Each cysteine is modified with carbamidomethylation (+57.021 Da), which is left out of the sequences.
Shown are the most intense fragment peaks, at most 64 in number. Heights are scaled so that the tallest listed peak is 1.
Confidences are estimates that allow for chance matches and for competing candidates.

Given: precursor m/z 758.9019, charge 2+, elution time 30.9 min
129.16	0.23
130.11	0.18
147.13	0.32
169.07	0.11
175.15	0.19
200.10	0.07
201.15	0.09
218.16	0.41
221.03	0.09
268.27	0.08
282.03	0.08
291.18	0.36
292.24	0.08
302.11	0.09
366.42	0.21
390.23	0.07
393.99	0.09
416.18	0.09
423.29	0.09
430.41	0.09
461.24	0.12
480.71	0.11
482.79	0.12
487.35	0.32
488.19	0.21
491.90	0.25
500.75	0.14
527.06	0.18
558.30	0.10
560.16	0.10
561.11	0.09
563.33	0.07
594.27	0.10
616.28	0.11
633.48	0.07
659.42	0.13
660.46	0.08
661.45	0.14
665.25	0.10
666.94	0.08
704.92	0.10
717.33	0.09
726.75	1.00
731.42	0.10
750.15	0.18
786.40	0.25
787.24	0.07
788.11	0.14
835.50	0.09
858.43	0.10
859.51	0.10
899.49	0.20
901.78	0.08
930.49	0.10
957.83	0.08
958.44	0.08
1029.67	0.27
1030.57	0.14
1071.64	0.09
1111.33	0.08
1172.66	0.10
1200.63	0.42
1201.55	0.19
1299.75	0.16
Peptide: SRQEDAVITAEVAK
Conf.: 0.99
Mods: none
Formula: C63H109N19O24
Theoretical neutral mass: 1515.7893 Da
Mass error: -0.0 ppm
Bond coverage: 7 of 13
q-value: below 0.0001
Observed mass: 1515.789 Da
Order not fixed by the main ion series: S1-D5, A6-V7, T9-A10
Identified fragments:
129.16	0.23 y1-H2O
130.11	0.18 ?
147.13	0.32 y1
169.07	0.11 ?
175.15	0.19 ?
200.10	0.07 y2-H2O
201.15	0.09 y2-NH3
218.16	0.41 y2
221.03	0.09 ?
268.27	0.08 ?
282.03	0.08 ?
291.18	0.36 ?
292.24	0.08 ?
302.11	0.09 ?
366.42	0.21 y7++
390.23	0.07 ?
393.99	0.09 ?
416.18	0.09 ?
423.29	0.09 ?
430.41	0.09 ?
461.24	0.12 ?
480.71	0.11 ?
482.79	0.12 ?
487.35	0.32 ?
488.19	0.21 ?
491.90	0.25 ?
500.75	0.14 ?
527.06	0.18 ?
558.30	0.10 ?
560.16	0.10 ?
561.11	0.09 ?
563.33	0.07 ?
594.27	0.10 ?
616.28	0.11 b5
633.48	0.07 ?
659.42	0.13 a6
660.46	0.08 ?
661.45	0.14 ?
665.25	0.10 ?
666.94	0.08 ?
704.92	0.10 ?
717.33	0.09 ?
726.75	1.00 ?
731.42	0.10 y7
750.15	0.18 precursor-H2O++
786.40	0.25 b7
787.24	0.07 b7 iso1
788.11	0.14 ?
835.50	0.09 ?
858.43	0.10 ?
859.51	0.10 ?
899.49	0.20 b8
901.78	0.08 ?
930.49	0.10 ?
957.83	0.08 ?
958.44	0.08 ?
1029.67	0.27 ?
1030.57	0.14 ?
1071.64	0.09 b10
1111.33	0.08 ?
1172.66	0.10 a11
1200.63	0.42 b11
1201.55	0.19 b11 iso1
1299.75	0.16 b12

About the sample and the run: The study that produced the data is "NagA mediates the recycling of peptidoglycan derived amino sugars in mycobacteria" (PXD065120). The biological source of the sample is Mycolicibacterium smegmatis. The sample: material: whole cells; medium: Middlebrook 7H9; time: mid-exponential phase (OD600 0.8); genotype: nagA deletion mutant. Proteolysis was carried out with trypsin. MS/MS acquired on Orbitrap Fusion. The fragment scans are low resolution (about ±0.5 m/z).